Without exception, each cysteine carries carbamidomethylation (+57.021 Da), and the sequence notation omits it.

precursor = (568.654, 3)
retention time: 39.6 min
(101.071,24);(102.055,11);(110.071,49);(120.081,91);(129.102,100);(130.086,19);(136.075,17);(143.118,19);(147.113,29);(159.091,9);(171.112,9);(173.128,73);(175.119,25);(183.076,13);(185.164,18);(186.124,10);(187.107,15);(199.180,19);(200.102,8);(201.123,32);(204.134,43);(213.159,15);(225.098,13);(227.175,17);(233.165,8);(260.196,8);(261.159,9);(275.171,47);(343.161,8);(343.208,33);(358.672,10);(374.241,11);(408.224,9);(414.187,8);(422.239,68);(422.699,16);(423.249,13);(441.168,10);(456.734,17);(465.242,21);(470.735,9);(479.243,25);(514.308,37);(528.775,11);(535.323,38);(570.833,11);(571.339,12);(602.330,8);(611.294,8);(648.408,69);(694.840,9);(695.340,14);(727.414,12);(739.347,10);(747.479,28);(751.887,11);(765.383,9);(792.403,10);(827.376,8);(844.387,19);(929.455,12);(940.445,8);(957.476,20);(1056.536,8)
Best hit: FKSHTDQLVLIFAGK (almost certain, 99%)
Mods: none
Chemical formula: C80H126N20O21
Monoisotopic mass: 1702.9406 Da
Intensity explained: 64%
Bonds covered: 9 of 14
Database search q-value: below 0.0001
Observed mass: 1702.940 Da
Stretches of unproven order: F1-D6
Assignments: 147.113 -> y1 | 204.134 -> y2 | 275.171 -> y3 | 422.239 -> y4 | 535.323 -> y5 | 648.408 -> y6 | 747.479 -> y7 | 374.241 -> y7(2+) | 358.672 -> b6(2+) | 844.387 -> b7 | 422.699 -> b7(2+) | 957.476 -> b8 | 479.243 -> b8(2+) | 1056.536 -> b9 | 528.775 -> b9(2+) | 129.102 -> y1-H2O | 130.086 -> y1-NH3 | 186.124 -> y2-H2O | 187.107 -> y2-NH3 | 827.376 -> b7-NH3 | 414.187 -> b7-NH3(2+) | 940.445 -> b8-NH3 | 470.735 -> b8-NH3(2+) | 185.164 -> int. LV-CO | 199.180 -> int. LI-CO | 213.159 -> int. LV | 225.098 -> int. SH | 227.175 -> int. LI | 233.165 -> int. IF-CO | 261.159 -> int. IF | 101.071 -> imm Q | 110.071 -> imm H | 120.081 -> imm F

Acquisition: Taxonomy: Homo sapiens. Sample conditions: treatment: untreated. Digestion protease: trypsin. Instrument used: Orbitrap Exploris 240. Fragmentation used: HCD.